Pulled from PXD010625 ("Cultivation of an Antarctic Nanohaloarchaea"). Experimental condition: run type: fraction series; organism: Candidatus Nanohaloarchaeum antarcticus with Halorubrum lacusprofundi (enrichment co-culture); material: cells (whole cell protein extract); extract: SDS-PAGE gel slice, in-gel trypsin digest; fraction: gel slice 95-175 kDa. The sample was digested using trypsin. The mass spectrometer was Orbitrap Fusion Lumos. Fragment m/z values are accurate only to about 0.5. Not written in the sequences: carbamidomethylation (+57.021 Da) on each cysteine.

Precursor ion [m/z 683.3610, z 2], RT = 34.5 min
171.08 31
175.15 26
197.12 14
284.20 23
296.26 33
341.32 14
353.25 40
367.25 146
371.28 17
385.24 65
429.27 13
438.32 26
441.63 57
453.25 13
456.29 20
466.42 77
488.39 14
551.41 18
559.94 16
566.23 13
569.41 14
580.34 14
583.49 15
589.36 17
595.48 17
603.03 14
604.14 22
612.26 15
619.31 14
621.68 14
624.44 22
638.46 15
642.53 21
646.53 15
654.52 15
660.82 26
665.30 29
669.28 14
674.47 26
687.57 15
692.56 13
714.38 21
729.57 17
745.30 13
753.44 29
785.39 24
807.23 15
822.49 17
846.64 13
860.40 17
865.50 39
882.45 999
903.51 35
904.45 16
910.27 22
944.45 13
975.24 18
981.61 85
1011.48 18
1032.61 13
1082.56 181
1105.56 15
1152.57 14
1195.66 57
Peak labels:
175.15 y1
714.38 y5
785.39 y6
882.45 y7
981.61 y8
1082.56 y9
1195.66 y10
171.08 b2
284.20 b3
385.24 b4
865.50 y7-NH3
367.25 b4-H2O
466.42 b5-H2O
624.44 a7
674.47 prec-H2O^2
Best candidate: AVITVPAYFNDR
Match confidence: 0.99
PTMs: none | Chemical formula: C63H96N16O18 | Observed mass: 1364.707 Da | Residues whose order the peaks leave open: A1-V2, Y8-D11